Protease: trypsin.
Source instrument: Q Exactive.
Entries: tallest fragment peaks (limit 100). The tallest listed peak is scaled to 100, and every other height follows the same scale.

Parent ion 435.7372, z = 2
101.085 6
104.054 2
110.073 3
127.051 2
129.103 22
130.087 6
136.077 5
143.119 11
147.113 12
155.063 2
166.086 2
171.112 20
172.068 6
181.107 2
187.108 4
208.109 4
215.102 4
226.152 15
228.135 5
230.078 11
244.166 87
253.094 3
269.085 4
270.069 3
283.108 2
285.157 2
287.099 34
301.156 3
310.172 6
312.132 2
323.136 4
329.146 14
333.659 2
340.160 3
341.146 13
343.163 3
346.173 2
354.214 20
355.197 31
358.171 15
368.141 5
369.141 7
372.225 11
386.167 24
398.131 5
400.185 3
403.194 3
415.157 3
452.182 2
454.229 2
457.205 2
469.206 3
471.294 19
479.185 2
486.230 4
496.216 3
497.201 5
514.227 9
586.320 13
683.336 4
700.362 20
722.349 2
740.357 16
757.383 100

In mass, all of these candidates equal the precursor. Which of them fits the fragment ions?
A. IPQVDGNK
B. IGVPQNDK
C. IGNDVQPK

Answer: C

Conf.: 99%
Identified fragments: 129.10 [y1-H2O]; 130.09 [y1-NH3]; 143.12 [a2]; 147.11 [y1]; 171.11 [b2]; 187.11 [int DV-CO]; 215.10 [int DV]; 228.14 [int VQ]; 230.08 [int ND]; 244.17 [y2]; 285.16 [b3]; 287.10 [int GND]; 329.15 [int NDV]; 343.16 [int DVQ]; 354.21 [y3-H2O]; 355.20 [y3-NH3]; 372.23 [y3]; 386.17 [int GNDV]; 400.19 [b4]; 457.21 [int NDVQ]; 471.29 [y4]; 586.32 [y5]; 683.34 [y6-NH3]; 700.36 [y6]; 740.36 [y7-NH3]; 757.38 [y7]